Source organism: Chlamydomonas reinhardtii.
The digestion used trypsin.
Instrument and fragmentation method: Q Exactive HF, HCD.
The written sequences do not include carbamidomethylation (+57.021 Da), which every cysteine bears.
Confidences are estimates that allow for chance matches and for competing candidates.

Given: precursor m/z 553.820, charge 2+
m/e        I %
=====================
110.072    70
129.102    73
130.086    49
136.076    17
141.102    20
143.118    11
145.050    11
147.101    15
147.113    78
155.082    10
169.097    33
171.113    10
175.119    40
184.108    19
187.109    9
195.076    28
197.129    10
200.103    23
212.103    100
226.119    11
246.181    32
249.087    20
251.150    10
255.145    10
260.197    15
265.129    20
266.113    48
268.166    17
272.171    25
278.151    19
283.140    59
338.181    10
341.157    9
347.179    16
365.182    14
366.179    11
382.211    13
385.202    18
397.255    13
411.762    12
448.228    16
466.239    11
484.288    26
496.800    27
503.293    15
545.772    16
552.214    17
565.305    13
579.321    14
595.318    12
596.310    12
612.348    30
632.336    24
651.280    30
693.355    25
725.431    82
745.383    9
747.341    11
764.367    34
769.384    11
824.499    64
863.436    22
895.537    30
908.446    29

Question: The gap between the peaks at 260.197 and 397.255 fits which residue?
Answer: Difference 137.058, in line with histidine (H) (residue mass 137.059).

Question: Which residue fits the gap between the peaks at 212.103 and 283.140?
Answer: Measured gap 71.037 versus residue mass 71.037: a match to alanine (A).

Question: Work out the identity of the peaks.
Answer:
y1 147.113
y2 260.197
y3 397.255
y4 484.288
y5 612.348
y6 725.431
y7 824.499
y8 895.537
y9²⁺ 496.800
b2 212.103
b3 283.140
b4 382.211
y1-H2O 129.102
y1-NH3 130.086
y5-NH3 595.318
b2-NH3 195.076
b3-H2O 265.129
b3-NH3 266.113
b4-NH3 365.182
b7-NH3 693.355
a2 184.108
a3 255.145
PA-CO internal 141.102
AV-CO internal 143.118
PA internal 169.097
AV internal 171.113
HL internal 251.150
PAV internal 268.166
SHL internal 338.181
IQSH internal 466.239
immonium H 110.072

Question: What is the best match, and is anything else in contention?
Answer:
1. NPAVIQSHLK: firm, 99%

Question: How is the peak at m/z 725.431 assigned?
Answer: At m/z 725.431: y6, corresponding to the last 6 residues (IQSHLK), charge 1+.

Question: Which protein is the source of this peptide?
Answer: Cytoplasmic dynein 2 heavy chain 1 (DHC1B, Q9SMH5), residues 1509 to 1518; it is shared, with other genes numbering 1.